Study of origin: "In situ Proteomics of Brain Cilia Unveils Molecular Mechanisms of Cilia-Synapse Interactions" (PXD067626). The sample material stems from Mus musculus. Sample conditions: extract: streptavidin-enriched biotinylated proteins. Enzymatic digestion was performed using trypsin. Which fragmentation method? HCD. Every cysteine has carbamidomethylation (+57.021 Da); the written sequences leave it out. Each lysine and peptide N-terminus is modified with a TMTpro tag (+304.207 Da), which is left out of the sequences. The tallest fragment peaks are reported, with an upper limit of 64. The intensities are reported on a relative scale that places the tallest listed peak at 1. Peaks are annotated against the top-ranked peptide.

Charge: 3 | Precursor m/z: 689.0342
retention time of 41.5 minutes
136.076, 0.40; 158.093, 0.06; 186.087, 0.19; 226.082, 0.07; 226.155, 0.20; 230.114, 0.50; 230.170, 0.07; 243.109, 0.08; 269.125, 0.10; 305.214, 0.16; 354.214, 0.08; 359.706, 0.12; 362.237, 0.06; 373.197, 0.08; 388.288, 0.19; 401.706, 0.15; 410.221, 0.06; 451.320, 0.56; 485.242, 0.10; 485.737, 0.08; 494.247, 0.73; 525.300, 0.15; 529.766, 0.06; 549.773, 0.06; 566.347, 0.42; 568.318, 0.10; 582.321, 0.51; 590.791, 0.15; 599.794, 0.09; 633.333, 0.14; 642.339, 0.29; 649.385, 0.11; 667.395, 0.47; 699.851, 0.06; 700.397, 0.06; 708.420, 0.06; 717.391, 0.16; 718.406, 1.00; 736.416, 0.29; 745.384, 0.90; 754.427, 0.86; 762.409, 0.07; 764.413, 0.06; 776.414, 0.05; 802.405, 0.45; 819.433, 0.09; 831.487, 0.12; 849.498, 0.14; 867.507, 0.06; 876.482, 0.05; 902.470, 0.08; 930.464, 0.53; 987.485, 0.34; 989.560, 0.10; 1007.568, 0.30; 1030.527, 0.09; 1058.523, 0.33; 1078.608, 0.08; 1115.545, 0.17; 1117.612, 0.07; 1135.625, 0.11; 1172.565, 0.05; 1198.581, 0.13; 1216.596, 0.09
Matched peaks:
* 136.08 = imm(Y)
* 158.09 = internal GQ-CO
* 186.09 = internal GQ
* 243.11 = internal GQG
* 269.13 = internal GAGT[-18.0106]
* 305.21 = intact tag
* 362.24 = b1
* 451.32 = y1
* 525.30 = b2
* 566.35 = y2
* 568.32 = y9(2+)
* 582.32 = b3
* 649.39 = y3-H2O
* 667.40 = y3
* 717.39 = a4
* 736.42 = y4-H2O
* 745.38 = b4
* 754.43 = y4
* 802.41 = b5
* 849.50 = y5-H2O
* 867.51 = y5
* 902.47 = a6
* 930.46 = b6
* 987.49 = b7
* 989.56 = y7-H2O
* 1007.57 = y7
* 1030.53 = a8
* 1058.52 = b8
* 1078.61 = y8
* 1115.55 = b9
* 1117.61 = y9-H2O
* 1135.63 = y9
* 1198.58 = b10
Candidates:
1. GYGYGQGAGT[-18.0106]LSTDK, probability 0.80
2. GYGYGQGAGTLS[-18.0106]TDK, probability 0.05
Protein's organism: Mus musculus
Measured neutral mass: 2064.081 Da